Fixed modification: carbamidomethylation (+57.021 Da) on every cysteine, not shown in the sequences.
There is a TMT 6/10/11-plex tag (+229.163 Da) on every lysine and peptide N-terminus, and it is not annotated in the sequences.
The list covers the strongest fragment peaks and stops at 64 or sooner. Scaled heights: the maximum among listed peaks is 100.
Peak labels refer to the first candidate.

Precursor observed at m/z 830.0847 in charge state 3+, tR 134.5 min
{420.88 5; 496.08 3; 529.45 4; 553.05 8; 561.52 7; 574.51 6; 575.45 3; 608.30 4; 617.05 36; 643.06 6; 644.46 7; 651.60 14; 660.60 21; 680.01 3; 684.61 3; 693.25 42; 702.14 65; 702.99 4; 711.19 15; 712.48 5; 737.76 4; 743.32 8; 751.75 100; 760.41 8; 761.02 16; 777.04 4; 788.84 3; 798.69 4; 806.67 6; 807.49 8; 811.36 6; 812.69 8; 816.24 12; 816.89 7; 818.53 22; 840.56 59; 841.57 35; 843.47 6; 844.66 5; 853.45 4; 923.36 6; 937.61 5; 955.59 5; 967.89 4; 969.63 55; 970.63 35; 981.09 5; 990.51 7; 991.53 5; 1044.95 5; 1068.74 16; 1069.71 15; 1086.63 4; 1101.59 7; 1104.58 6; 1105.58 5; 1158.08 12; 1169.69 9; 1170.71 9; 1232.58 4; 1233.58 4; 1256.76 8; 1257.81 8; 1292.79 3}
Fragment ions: 529.45 -> y_4, 644.46 -> y_5 +D, 840.56 -> y_7 +PV, 420.88 -> y_7++, 969.63 -> y_8 +E, 1068.74 -> y_9 +V, 1169.69 -> y_10 +T, 1256.76 -> y_11 +S, 693.25 -> y_12++ +Q, 712.48 -> b_4, 843.47 -> b_5 +M, 990.51 -> b_6 +F, 1104.58 -> b_7 +N, 553.05 -> b_7++, 1232.58 -> b_8 +Q, 617.05 -> b_8++, 660.60 -> b_9++ +S, 711.19 -> b_10++ +T, 760.41 -> b_11++ +V, 1086.63 -> b_7-H2O, 651.60 -> b_9-H2O++, 702.14 -> b_10-H2O++, 816.24 -> b_12-H2O++ or b_12-NH3++, 841.57 -> y_7 isotope, 970.63 -> y_8 isotope, 991.53 -> b_6 isotope, 1105.58 -> b_7 isotope, 1170.71 -> y_10 isotope, 1233.58 -> b_8 isotope, 1257.81 -> y_11 isotope
Peptide call: HETDMFNQSTVEPVDQLLR
ID confidence: very high, 99%
Could also be: none close
Monoisotopic mass: 2487.2267 Da | Error: +2.2 ppm | Bond coverage: 11 of 18 | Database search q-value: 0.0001 | From protein: Growth arrest-specific protein 7 (GAS7, O60861) | Residues: 431-449 | Protein's organism: Homo sapiens | Order not fixed by the main ion series: H1-D4, P13-V14, Q16-R19

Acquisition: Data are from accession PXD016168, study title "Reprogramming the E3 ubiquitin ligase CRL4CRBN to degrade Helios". Material from Homo sapiens was analysed. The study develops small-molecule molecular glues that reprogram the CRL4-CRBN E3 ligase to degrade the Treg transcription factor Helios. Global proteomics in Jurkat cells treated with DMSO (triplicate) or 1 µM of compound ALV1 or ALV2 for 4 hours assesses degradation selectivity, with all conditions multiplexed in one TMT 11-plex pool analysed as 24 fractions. Cleavage enzyme: trypsin. The instrument was Orbitrap Fusion Lumos, and the fragmentation method was CID. Low-resolution MS/MS; allow 0.5 m/z on fragment masses.